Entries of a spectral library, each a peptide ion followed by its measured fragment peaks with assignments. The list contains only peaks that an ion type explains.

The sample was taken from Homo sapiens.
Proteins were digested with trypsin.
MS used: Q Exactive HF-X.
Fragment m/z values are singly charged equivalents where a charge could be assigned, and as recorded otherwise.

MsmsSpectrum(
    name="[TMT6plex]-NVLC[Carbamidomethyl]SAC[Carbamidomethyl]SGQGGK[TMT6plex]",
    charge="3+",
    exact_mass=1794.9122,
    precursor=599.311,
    peak_list=[
    (874.468, 223, "b6"),
    (856.462, 96, "b6-H2O"),
    (803.431, 241, "b5"),
    (785.419, 92, "b5-H2O"),
    (762.433, 81, "y6"),
    (716.398, 226, "b4"),
    (675.401, 124, "y5"),
    (618.378, 91, "y4"),
    (601.353, 116, "y4-NH3"),
    (556.367, 347, "b3"),
    (490.320, 767, "y3"),
    (443.283, 601, "b2"),
    (433.297, 214, "y2"),
    (415.288, 73, "a2"),
    (376.277, 265, "y1"),
    (344.214, 125, "b1"),
    (230.171, 999, "tag ion"),
    (217.153, 54, "y2++"),
    (133.043, 326, "immonium C(cam)"),
    (101.071, 87, "immonium Q")
]
)
Match confidence: almost certain

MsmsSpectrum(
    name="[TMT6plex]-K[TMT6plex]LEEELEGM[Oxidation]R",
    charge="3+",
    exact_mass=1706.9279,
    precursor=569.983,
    peak_list=[
    (1087.644, 496, "b5"),
    (1059.648, 178, "a5"),
    (1057.521, 54, "y9-CH4SO"),
    (958.600, 157, "b4"),
    (829.557, 137, "b3"),
    (815.391, 71, "y7-CH4SO"),
    (700.515, 70, "b2"),
    (686.349, 56, "y6-CH4SO"),
    (672.519, 101, "a2"),
    (587.430, 131, "b1"),
    (559.435, 107, "a1"),
    (557.306, 76, "y5-CH4SO"),
    (315.179, 167, "y3-CH4SO"),
    (230.171, 999, "tag ion"),
    (175.120, 376, "y1"),
    (158.093, 152, "y1-NH3"),
    (112.087, 91, "immonium R-NH3"),
    (102.055, 124, "immonium E")
]
)
Match confidence: almost certain

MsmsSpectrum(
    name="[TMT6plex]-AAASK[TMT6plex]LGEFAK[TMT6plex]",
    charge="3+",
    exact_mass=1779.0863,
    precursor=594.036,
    peak_list=[
    (1780.099, 999, "prec"),
    (1479.898, 89, "y10"),
    (1408.858, 33, "y9"),
    (1404.826, 46, "b10"),
    (1337.826, 43, "y8"),
    (1333.792, 74, "b9"),
    (1305.795, 40, "a9"),
    (1057.679, 35, "b7"),
    (1000.657, 40, "b6"),
    (972.663, 52, "a6"),
    (893.532, 71, "y6"),
    (887.575, 91, "b5"),
    (859.578, 47, "a5"),
    (780.447, 146, "y5"),
    (723.425, 33, "y4"),
    (530.315, 38, "b4"),
    (447.314, 79, "y2"),
    (443.283, 69, "b3"),
    (376.276, 211, "y1"),
    (372.245, 100, "b2"),
    (344.250, 28, "a2"),
    (301.208, 142, "b1"),
    (273.213, 85, "a1"),
    (230.171, 794, "tag ion"),
    (120.081, 39, "immonium F")
]
)
Match confidence: almost certain

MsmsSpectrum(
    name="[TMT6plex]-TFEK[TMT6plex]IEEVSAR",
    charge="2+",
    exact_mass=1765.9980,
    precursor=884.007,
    peak_list=[
    (1767.017, 999, "prec"),
    (1521.860, 51, "b9"),
    (1436.798, 74, "y10"),
    (1434.831, 68, "b8"),
    (1335.760, 147, "b7"),
    (1307.768, 27, "a7"),
    (1206.717, 62, "b6"),
    (1160.689, 90, "y8"),
    (964.590, 38, "b4"),
    (875.503, 96, "prec-NH3++"),
    (875.010, 42, "prec-H2O++"),
    (690.343, 27, "y6"),
    (607.330, 45, "b3"),
    (561.301, 77, "y5"),
    (432.258, 117, "y4"),
    (333.189, 28, "y3"),
    (331.219, 72, "b1"),
    (303.224, 35, "a1"),
    (230.171, 361, "tag ion"),
    (175.119, 228, "y1"),
    (158.093, 32, "y1-NH3"),
    (112.087, 43, "immonium R-NH3")
]
)
Match confidence: almost certain